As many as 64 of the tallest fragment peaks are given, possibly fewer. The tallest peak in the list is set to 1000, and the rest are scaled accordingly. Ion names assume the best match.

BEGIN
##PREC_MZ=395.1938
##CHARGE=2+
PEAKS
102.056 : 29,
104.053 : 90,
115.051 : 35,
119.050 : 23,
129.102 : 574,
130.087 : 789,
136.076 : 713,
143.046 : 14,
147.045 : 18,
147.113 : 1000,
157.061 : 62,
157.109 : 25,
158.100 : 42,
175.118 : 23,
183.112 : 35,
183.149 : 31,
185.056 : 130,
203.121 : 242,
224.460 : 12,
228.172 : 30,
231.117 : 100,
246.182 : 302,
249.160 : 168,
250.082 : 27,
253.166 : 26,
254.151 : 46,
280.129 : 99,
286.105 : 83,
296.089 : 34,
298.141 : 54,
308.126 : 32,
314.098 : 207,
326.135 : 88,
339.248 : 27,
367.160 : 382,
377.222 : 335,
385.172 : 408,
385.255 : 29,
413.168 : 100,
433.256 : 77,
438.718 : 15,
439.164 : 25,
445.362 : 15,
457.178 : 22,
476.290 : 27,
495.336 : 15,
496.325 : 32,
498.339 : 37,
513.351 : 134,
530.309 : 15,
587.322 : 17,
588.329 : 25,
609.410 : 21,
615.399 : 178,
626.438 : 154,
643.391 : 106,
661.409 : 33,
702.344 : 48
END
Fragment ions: 147.11 is y1 +K; 246.18 is y2 +V; 377.22 is y3 +M; 476.29 is y4 +V; 702.34 is y6 +N(-nh3)E; 185.06 is b2 +SN(-nh3); 314.10 is b3 +E; 413.17 is b4 +V; 129.10 is y1-18; 130.09 is y1-17; 228.17 is y2-18; 587.32 is y5-18; 296.09 is b3-18; 157.06 is a2; 286.11 is a3; 385.17 is a4; 203.12 is int(VM-28); 231.12 is int(VM); 308.13 is int(N(-nh3)EV-18); 326.14 is int(N(-nh3)EV); 457.18 is int(N(-nh3)EVM); 102.06 is E immonium; 104.05 is M immonium
Interpretation: SN(-nh3)EVMVK (75%)
Observed mass: 788.373 Da

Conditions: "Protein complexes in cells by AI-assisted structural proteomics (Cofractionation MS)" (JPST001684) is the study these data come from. The sample material stems from Bacillus subtilis subsp. subtilis str. 168. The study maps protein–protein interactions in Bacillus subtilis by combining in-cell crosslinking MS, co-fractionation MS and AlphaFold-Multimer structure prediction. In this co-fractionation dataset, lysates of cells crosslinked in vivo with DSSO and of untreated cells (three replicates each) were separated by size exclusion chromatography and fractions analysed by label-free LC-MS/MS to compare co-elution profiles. Cleavage enzyme: trypsin. Source instrument: Q Exactive.